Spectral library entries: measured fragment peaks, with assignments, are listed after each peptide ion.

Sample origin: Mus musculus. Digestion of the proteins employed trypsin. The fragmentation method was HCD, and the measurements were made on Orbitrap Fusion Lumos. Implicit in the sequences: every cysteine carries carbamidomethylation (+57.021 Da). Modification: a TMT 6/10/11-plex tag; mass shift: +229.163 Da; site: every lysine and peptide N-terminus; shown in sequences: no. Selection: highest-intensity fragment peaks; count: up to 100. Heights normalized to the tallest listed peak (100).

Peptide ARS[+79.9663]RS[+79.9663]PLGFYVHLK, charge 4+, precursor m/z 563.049
110.071 54 H immonium
120.081 9 F immonium
136.076 25 Y immonium
173.150 2
178.222 14
183.149 3
223.155 7 int(HL-CO)
230.170 29 whole tag
237.135 3 int(VH)
237.671 4
248.181 6
251.150 6 int(HL)
301.244 6
313.713 35 y3++
320.709 3
329.239 16
330.700 2
341.719 3 b4-H3PO4++
363.247 2 y4++
367.717 4
372.281 7
376.230 10
376.276 73 y1+
385.235 3
400.276 62
412.559 6
415.234 2 int(PLGF)
415.287 4
425.219 6 b5-H3PO4++
457.309 4 b2+
474.335 4
488.358 2
489.360 100 y2+
494.787 2
506.260 3
509.807 4
510.055 4
514.061 4
514.310 7
518.564 3
518.814 14
526.330 3 b3-H3PO4+
530.288 3 b7-H3PO4++
534.255 5
535.344 22
538.556 3 parent-H3PO4++++
538.806 5 parent-H3PO4++++ M+1
543.309 4
543.535 3
543.736 7
558.798 7 parent-NH3++++
569.346 5
574.830 2
578.352 6
583.344 5
583.838 4
592.350 6
607.786 8 b8++
618.334 12
623.819 4
626.419 44 y3+
627.341 4
632.332 15 b9-H3PO4++
633.037 3
639.042 3
640.639 5
641.337 3
642.368 5
650.878 10
651.377 11
656.363 2
656.864 3
659.883 12
664.876 9
665.373 9
667.323 7
673.881 10
681.321 9 b9++
691.900 3
699.866 14
700.412 9
705.352 3
708.871 3
709.417 13
713.864 14 b10-H3PO4++
714.410 6
722.868 4
723.415 8
725.488 9 y4+
748.854 6
749.401 7
749.901 7
751.454 3
762.852 6 b10++
763.398 6 b11-H3PO4++
763.899 7 b11-H3PO4++ M+1
772.403 2
783.440 2
798.388 3
888.548 2 y5+
Certainty: 0.99

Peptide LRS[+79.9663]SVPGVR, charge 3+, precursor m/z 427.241
110.071 5
112.087 10 R-NH3 immonium
115.087 11
116.071 7
139.087 3
155.082 13
157.109 3 y1-H2O+
158.092 12 y1-NH3+
167.082 5
173.150 6
175.119 48 y1+
175.156 3
178.226 4
186.153 4
188.160 4
214.635 13 y4++
226.155 5
230.170 100 whole tag
236.184 4
247.197 4
248.181 4
250.182 26 b2++
253.166 3
254.150 11 int(VPG)
255.146 4
257.161 4 y2-NH3+
259.187 7
270.695 3
271.177 5
273.213 4
274.188 3 y2+
279.700 14
284.692 18 b3-H3PO4++
287.192 3
301.208 7
305.698 7
313.207 5
313.244 5
314.182 7 y3-NH3+
314.211 12
315.260 9 a1+
319.203 6
319.683 11
323.216 5
328.208 16 b4-H3PO4++
330.234 6
331.209 15 y3+
333.681 7 b3++
337.214 3
339.178 4
342.271 4
343.254 16 b1+
344.286 3
348.716 5
358.229 6
360.281 10
363.745 17
368.229 3
372.750 17
376.276 4
377.742 5 b5-H3PO4++
386.748 4
388.240 5
394.208 4
394.582 20 parent-H3PO4+++
399.256 4
399.292 10
400.586 47
411.235 28 y4-NH3+
412.733 12
413.271 3
440.782 4
454.780 12 b7-H3PO4++
457.334 6
459.277 4
463.785 17
482.329 11 b2-NH3+
490.316 4
499.322 4
513.812 4
514.310 6
521.813 5
522.817 5
523.317 7
527.331 5 y5+
551.350 9
569.361 5
610.388 7
614.362 12 y6+
620.372 4
638.382 17
656.393 9
683.383 12 y7-H3PO4+
701.395 5
709.456 4
726.482 3
737.450 4
754.477 3 b5-H3PO4+
908.551 5 b7-H3PO4+
926.562 3
Certainty: 0.98

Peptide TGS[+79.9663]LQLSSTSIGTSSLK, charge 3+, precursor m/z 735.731
110.071 10
120.081 9
136.076 7
147.076 4 int(SS-CO)
153.066 5
157.061 4 int(SS-H2O)
159.077 3 int(GT)
159.092 4
161.092 4
167.081 4
171.076 17
173.128 11 int(LS-CO)
173.150 5
175.071 7 int(SS)
175.119 5
178.225 23
183.113 4 int(LS-H2O)
197.128 4
201.123 10 int(LS)
212.103 4
213.087 3
222.088 5
228.098 5
230.170 52 whole tag
240.098 13
248.181 20
258.109 11
270.145 5
271.679 32
285.676 11
294.189 27
327.130 7
343.254 4
345.141 5
349.705 32
376.276 84 y1+
383.737 7
388.239 4 b2+
398.694 12
406.749 4
410.203 4
440.759 6
449.764 7
455.236 17
457.261 28 b3-H3PO4+
473.328 9
489.360 51 y2+
489.747 6
498.752 15
521.085 5
524.257 3
525.360 4
542.350 12
555.238 4 b3+
570.345 46 b4-H3PO4+
576.392 52 y3+
587.372 7
615.864 4
627.404 4
637.917 5
645.414 4 y4-H2O+
646.920 4
663.424 42 y4+
668.322 5 b4+
670.409 10
685.348 9
698.403 56 b5-H3PO4+
716.413 8
764.471 24 y5+
768.385 9 a5+
783.493 7
785.472 3
796.380 100 b5+
803.482 29 y6-H2O+
811.488 18 b6-H3PO4+
821.493 87 y6+
829.494 3
880.510 10
881.470 6 a6+
898.520 11 b7-H3PO4+
909.464 28 b6+
916.566 5 y7-H2O+
934.577 12 y7+
967.542 3
978.486 18 b7-H2O+
985.551 4 b8-H3PO4+
996.499 5 b7+
1003.599 6 y8-H2O+
1021.609 8 y8+
1047.506 7
1065.520 5 b8-H2O+
1068.591 4
1137.610 7
1148.551 4
1155.620 13
1173.635 6 b10-H3PO4+
1209.571 4
1235.587 6
1236.590 9
1253.597 9 b10-H2O+
Certainty: 0.95

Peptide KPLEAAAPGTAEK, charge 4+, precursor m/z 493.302
110.071 6
113.060 3
115.087 2
120.081 2
133.086 3
136.076 3
145.097 3 int(TA-CO)
155.082 10 int(PG)
167.082 3
173.092 3 int(TA)
173.150 4
175.119 7
178.221 24
178.227 3
184.108 3
188.160 2
210.124 2
212.103 3
228.135 3
230.170 43 whole tag
238.119 11 int(PGT-H2O)
244.158 5 y2-H2O++
247.197 2
248.181 12
256.129 4 int(PGT)
280.221 6
281.161 4
281.194 4
294.218 9 b1++
300.119 3
313.244 2
323.737 3
329.239 4
336.763 5
350.760 3
358.711 4 y5-H2O++
376.276 44 y1+
380.744 2
385.289 5
386.260 4
393.305 3
399.286 7 b3++
407.237 6 y6-H2O++
414.748 3
415.816 2
416.243 3 y6++
420.771 6
428.307 3
429.777 4
432.312 3
436.785 2
444.279 3
449.810 10
453.284 3
458.795 2
463.308 8
463.808 58 b4++
468.811 3
469.055 5
473.308 5
473.329 4
473.558 11
478.790 3
479.270 15
484.249 2
485.329 20
487.308 8 y2-H2O+
498.826 7
499.326 77 b5++
505.319 41 y2+
517.340 5
520.345 2
520.848 25
527.298 4
534.344 9
534.845 100 b6++
555.865 2
556.366 10
557.349 4
561.828 4
569.863 3
570.363 51 b7++
572.696 4
576.356 23 y3+
578.700 2
579.369 3
587.428 10 b1+
647.401 9 b9++
659.395 2 y4-H2O+
677.404 6 y4+
716.414 11 y5-H2O+
725.322 5
734.425 10 y5+
813.467 6 y6-H2O+
831.478 3 y6+
888.385 4
926.605 3 b4+
997.643 4 b5+
1068.682 7 b6+
1139.719 6 b7+
Certainty: 0.99